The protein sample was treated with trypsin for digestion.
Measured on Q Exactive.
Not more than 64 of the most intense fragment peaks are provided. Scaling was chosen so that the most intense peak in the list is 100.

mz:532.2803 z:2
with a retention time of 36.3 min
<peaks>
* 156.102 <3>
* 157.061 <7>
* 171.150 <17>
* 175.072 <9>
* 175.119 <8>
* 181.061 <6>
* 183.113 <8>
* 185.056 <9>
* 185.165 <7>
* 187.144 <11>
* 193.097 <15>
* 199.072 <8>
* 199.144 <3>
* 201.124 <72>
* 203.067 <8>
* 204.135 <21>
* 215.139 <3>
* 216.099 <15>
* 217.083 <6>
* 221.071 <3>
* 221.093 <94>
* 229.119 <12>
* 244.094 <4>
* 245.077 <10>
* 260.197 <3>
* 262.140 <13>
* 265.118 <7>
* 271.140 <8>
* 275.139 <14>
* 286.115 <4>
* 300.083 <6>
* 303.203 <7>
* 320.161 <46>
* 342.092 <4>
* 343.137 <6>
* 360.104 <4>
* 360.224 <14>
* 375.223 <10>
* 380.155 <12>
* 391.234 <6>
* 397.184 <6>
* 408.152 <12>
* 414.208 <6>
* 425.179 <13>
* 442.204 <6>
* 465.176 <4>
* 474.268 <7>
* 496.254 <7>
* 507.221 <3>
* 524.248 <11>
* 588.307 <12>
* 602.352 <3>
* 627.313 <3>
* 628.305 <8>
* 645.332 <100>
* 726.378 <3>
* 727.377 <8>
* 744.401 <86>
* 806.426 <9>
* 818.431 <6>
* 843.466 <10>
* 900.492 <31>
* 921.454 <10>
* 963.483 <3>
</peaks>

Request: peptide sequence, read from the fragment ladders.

At charge 2+, a precursor m/z of 532.2803 gives a neutral mass of 1062.546 Da.

From a start of water plus a proton (19.018), the y ions read from the C-terminal end:
y2 204.135: +185.117 = a mass that would fit G + K
y3 303.203: +99.068 = V
y4 360.224: +57.021 = G
y5 474.268: +114.044 = N
y6 588.307: +114.039 = N
y7 645.332: +57.025 = G
y8 744.401: +99.069 = V
y9 843.466: +99.065 = V
y10 900.492: +57.026 = G
Delta mass, final y ion to intact peptide (MH+): 163.06 = Y

b series | from N-terminus | start H+ (1.007):
b2 221.093: +220.086 = a mass that would fit G + Y
b3 320.161: +99.068 = V

Putting the steps together: YGVVGNNGV[gap 185.117]. This is not a full sequence.

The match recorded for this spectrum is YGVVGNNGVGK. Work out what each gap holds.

The gap of 185.117 is GK, calculated 185.116.
Peptide mass: 1062.546 Da (calculated).

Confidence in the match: 0.99
Peak annotations: 204.14 y2; 303.20 y3; 360.22 y4; 474.27 y5; 588.31 y6; 645.33 y7; 744.40 y8; 843.47 y9; 900.49 y10; 221.09 b2; 320.16 b3; 628.31 y7-NH3; 727.38 y8-NH3; 193.10 a2; 171.15 internal VV-CO; 199.14 internal VV; 271.14 internal VGN; 286.12 internal GNN; 343.14 internal GNNG